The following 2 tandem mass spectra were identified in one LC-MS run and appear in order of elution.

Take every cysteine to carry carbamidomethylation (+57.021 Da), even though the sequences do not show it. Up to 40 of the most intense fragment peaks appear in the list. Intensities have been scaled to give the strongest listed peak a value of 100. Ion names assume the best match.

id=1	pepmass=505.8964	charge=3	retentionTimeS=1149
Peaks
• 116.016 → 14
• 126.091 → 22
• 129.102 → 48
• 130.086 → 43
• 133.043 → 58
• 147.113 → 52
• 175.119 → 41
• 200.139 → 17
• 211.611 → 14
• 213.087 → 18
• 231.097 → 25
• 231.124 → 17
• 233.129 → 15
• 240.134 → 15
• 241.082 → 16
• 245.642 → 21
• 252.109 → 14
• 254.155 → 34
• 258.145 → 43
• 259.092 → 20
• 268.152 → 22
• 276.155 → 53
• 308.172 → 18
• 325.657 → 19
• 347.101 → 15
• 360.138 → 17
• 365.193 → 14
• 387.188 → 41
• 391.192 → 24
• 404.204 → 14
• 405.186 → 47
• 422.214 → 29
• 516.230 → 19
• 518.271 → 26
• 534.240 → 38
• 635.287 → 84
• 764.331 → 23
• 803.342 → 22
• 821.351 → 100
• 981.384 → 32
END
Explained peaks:
m/z 129.102: y1-H2O
m/z 130.086: y1-NH3
m/z 133.043: Imm-C(cam)
m/z 147.113: y1
m/z 211.611: b3²⁺
m/z 213.087: int(ET-H2O)
m/z 231.097: int(ET)
m/z 241.082: int(EE-H2O)
m/z 252.109: int(HN)
m/z 258.145: y2-H2O
m/z 259.092: int(EE)
m/z 268.152: b4²⁺
m/z 276.155: y2
m/z 308.172: b2
m/z 347.101: int(CGE)
m/z 360.138: int(ETE)
m/z 365.193: int(HNL)
m/z 387.188: y3-H2O
m/z 404.204: b3-H2O
m/z 405.186: b3-NH3
m/z 422.214: b3
m/z 516.230: y4-H2O
m/z 518.271: b4-NH3
m/z 534.240: y4
m/z 635.287: y5
m/z 764.331: y6
m/z 803.342: y7-H2O
m/z 821.351: y7
m/z 981.384: y8
Possible identities:
1) [+42.0106]-KHNLCGETEEEK [0.99]
Modifications: acetylation on the N-terminus; Elemental formula: C61H98N18O25S; Calculated mass: 1514.6671 Da; Mass error: +0.2 ppm; Observed mass: 1514.667 Da; Order not fixed by the main ion series: K1-H2

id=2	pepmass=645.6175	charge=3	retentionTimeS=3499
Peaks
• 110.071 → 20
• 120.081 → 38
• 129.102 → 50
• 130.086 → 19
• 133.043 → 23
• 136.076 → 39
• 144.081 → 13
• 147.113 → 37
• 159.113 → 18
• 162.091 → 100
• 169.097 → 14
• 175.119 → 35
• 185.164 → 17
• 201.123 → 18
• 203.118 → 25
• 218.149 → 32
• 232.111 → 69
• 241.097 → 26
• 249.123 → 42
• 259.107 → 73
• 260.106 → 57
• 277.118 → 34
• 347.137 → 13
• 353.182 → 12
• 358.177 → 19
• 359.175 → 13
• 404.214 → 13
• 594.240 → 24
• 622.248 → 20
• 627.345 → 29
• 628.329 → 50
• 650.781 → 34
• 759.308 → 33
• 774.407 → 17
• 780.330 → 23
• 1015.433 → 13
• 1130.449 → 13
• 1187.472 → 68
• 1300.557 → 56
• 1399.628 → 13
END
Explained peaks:
m/z 110.071: Imm-H
m/z 120.081: Imm-F
m/z 129.102: y1-H2O
m/z 130.086: y1-NH3
m/z 133.043: Imm-C(cam)
m/z 147.113: y1
m/z 162.091: a1
m/z 201.123: y2-NH3
m/z 218.149: y2
m/z 232.111: int(VC-CO)
m/z 249.123: a2
m/z 259.107: b2-H2O
m/z 260.106: int(VC)
m/z 277.118: b2
m/z 347.137: int(SVC)
m/z 358.177: b3-H2O
m/z 359.175: int(VCV)
m/z 594.240: y10²⁺
m/z 622.248: y5
m/z 650.781: y11²⁺
m/z 759.308: y6
m/z 780.330: y13²⁺
m/z 1015.433: y8
m/z 1130.449: y9
m/z 1187.472: y10
m/z 1300.557: y11
m/z 1399.628: y12
Possible identities:
1) [+42.0106]-FSVCVLGDQQHCDEAK [0.99]
Modifications: acetylation on the N-terminus; Elemental formula: C80H123N23O29S2; Calculated mass: 1933.8298 Da; Mass error: +0.4 ppm; Observed mass: 1933.831 Da; Order not fixed by the main ion series: F1-S2, C12-E14

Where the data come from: Source organism: Homo sapiens. Sample details: clinical group: histologically normal; time: adult; material: testis; extract: SDS-PAGE gel protein fractionation; method: gel fractionation, LTQ Orbitrap Elite; fraction: 19. Digestion enzyme: trypsin. Acquired with HCD fragmentation.